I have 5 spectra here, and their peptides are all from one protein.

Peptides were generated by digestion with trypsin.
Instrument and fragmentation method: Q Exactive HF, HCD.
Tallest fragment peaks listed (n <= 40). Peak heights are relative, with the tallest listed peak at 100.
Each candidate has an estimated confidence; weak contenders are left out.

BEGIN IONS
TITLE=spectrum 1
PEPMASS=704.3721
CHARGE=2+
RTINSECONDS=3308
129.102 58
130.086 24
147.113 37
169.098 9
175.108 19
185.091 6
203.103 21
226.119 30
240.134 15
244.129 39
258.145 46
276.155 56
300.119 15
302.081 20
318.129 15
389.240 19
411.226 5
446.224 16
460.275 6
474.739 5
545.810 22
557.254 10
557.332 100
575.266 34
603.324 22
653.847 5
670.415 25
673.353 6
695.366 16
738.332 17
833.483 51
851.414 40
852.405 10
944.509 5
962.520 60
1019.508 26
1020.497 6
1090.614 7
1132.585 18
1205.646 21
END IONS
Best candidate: TTDKEYLPAIEK, confident
Assigned peaks: y1 = 147.113, y2 = 276.155, y3 = 389.240, y4 = 460.275, y5 = 557.332, y6 = 670.415, y7 = 833.483, y8 = 962.520, y9 = 1090.614, y9^2 = 545.810, y10 = 1205.646, y10^2 = 603.324, y11^2 = 653.847, b2 = 203.103, b3 = 318.129, b4 = 446.224, b5 = 575.266, b6 = 738.332, b7 = 851.414, b8^2 = 474.739, b9 = 1019.508, b10 = 1132.585, y1-H2O = 129.102, y1-NH3 = 130.086, y2-H2O = 258.145, y8-H2O = 944.509, b2-H2O = 185.091, b3-H2O = 300.119, b5-H2O = 557.254, a2 = 175.108, parent-H2O^2 = 695.366, internal PA = 169.098, internal DK = 244.129, internal PAIE = 411.226

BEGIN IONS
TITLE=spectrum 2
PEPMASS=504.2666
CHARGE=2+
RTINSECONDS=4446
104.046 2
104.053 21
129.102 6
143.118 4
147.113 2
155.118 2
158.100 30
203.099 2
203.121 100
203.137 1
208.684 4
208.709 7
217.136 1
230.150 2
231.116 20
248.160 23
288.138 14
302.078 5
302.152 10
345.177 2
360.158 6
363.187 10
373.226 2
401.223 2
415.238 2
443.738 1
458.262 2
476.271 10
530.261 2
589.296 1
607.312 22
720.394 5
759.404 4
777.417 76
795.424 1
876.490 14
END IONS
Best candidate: MVGIMLDTK, confident
Assigned peaks: y1 = 147.113, y2 = 248.160, y3 = 363.187, y4 = 476.271, y5 = 607.312, y6 = 720.394, y7 = 777.417, y8 = 876.490, b2 = 231.116, b3 = 288.138, b4 = 401.223, y1-H2O = 129.102, y2-H2O = 230.150, y3-H2O = 345.177, y4-H2O = 458.262, y5-H2O = 589.296, y7-H2O = 759.404, a2 = 203.121, a4 = 373.226, internal GIM = 302.152, internal MLD = 360.158, internal GIML = 415.238, M immonium = 104.053

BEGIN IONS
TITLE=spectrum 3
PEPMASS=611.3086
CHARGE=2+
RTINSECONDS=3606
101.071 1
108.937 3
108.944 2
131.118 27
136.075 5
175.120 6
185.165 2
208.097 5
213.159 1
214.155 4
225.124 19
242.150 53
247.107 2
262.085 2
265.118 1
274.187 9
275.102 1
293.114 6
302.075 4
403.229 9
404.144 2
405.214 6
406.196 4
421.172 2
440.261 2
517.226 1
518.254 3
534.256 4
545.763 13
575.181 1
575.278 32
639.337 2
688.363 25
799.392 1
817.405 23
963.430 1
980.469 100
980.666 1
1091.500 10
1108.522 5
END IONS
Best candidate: IQYEIGDEVR, confident
Assigned peaks: y1 = 175.120, y2 = 274.187, y3 = 403.229, y4 = 518.254, y5 = 575.278, y6 = 688.363, y7 = 817.405, y8 = 980.469, y9 = 1108.522, b2 = 242.150, b3 = 405.214, b4 = 534.256, y7-H2O = 799.392, y9-NH3 = 1091.500, y9-H2O^2 = 545.763, b2-NH3 = 225.124, b4-NH3 = 517.226, a2 = 214.155, internal YE-CO = 265.118, internal YE-H2O = 275.102, internal YE = 293.114, internal YEI = 406.196, internal QYE = 421.172, Q immonium = 101.071, Y immonium = 136.075

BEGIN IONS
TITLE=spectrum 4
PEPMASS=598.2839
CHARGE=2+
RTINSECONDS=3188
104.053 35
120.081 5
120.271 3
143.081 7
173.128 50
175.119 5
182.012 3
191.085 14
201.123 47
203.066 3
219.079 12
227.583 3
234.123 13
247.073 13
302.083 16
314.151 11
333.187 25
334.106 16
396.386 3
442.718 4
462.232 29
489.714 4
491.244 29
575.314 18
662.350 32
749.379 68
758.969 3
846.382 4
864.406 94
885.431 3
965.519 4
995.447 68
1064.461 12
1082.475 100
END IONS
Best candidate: ISMDSSIEGTR, confident
Assigned peaks: y1 = 175.119, y3 = 333.187, y4 = 462.232, y5 = 575.314, y6 = 662.350, y7 = 749.379, y8 = 864.406, y9 = 995.447, y10 = 1082.475, b2 = 201.123, y9-NH3^2 = 489.714, y10-H2O = 1064.461, b3-H2O = 314.151, a2 = 173.128, internal SM-CO = 191.085, internal DS = 203.066, internal SM = 219.079, internal MD = 247.073, internal SMD = 334.106, M immonium = 104.053

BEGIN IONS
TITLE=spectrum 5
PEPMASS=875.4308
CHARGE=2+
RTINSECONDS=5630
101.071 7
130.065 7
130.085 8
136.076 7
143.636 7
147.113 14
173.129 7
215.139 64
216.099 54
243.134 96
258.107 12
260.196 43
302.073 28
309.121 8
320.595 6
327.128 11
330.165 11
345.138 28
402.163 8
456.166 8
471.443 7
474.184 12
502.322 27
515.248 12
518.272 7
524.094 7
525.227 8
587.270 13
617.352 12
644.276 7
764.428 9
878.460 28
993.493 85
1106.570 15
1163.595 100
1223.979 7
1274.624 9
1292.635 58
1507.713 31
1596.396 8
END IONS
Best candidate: IESQEGIDNFDEILK, confident
Assigned peaks: y1 = 147.113, y2 = 260.196, y4 = 502.322, y5 = 617.352, y6 = 764.428, y7 = 878.460, y8 = 993.493, y9 = 1106.570, y10 = 1163.595, y11 = 1292.635, y13 = 1507.713, b2 = 243.134, b3 = 330.165, b5 = 587.270, y1-NH3 = 130.085, y11-H2O = 1274.624, a2 = 215.139, internal SQ = 216.099, internal QE = 258.107, internal ESQ-H2O = 327.128, internal ESQ = 345.138, internal SQEG = 402.163, internal ESQE = 474.184, Q immonium = 101.071

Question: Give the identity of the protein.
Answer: Pyruvate kinase (BSQ49_06445, A0A3Q8CXL4, Liquorilactobacillus hordei).

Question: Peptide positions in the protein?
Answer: MVGIMLDTK (60-68), IQYEIGDEVR (82-91), ISMDSSIEGTR (92-102), IESQEGIDNFDEILK (222-236), TTDKEYLPAIEK (515-526).

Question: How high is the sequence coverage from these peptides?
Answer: Sequence coverage: 57/586 residues, 10%.